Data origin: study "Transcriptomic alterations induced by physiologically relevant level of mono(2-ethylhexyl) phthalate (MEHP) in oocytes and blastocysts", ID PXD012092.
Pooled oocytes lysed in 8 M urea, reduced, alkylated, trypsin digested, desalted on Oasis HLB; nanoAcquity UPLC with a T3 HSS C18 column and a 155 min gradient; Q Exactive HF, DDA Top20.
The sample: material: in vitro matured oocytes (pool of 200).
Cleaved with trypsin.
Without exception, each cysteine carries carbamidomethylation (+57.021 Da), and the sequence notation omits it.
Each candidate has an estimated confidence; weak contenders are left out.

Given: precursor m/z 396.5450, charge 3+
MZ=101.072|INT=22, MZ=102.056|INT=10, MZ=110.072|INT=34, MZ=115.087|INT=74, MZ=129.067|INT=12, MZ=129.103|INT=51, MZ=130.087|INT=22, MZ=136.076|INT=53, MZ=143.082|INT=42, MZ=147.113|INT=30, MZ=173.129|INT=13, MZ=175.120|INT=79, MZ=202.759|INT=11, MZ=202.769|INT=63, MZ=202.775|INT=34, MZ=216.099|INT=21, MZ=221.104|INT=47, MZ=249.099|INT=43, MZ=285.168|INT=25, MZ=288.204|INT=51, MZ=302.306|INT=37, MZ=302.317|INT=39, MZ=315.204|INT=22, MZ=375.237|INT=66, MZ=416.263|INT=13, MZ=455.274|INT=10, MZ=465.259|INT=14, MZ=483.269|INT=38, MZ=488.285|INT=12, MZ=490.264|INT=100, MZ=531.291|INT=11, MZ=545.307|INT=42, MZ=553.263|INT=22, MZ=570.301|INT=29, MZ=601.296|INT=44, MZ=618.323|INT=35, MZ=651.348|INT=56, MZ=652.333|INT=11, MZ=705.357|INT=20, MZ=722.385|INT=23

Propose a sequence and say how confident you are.
ARGPTSQDSIR - very strong, 99%

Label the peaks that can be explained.
Imm-Q = 101.072, y1 = 175.120, b3 = 285.168, y2 = 288.204, y3 = 375.237, a5 = 455.274, b5-H2O = 465.259, b5 = 483.269, y4 = 490.264, b6 = 570.301, y5-NH3 = 601.296, y5 = 618.323, y6 = 705.357

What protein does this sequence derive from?
UBX domain-containing protein 6 (UBXN6, Q2KIJ6), residues 70 to 80.

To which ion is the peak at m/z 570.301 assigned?
The ion observed at m/z 570.301 is b6. It represents the first 6 residues (ARGPTS), charge 1+.

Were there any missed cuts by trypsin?
Count: 1. Location: after R2.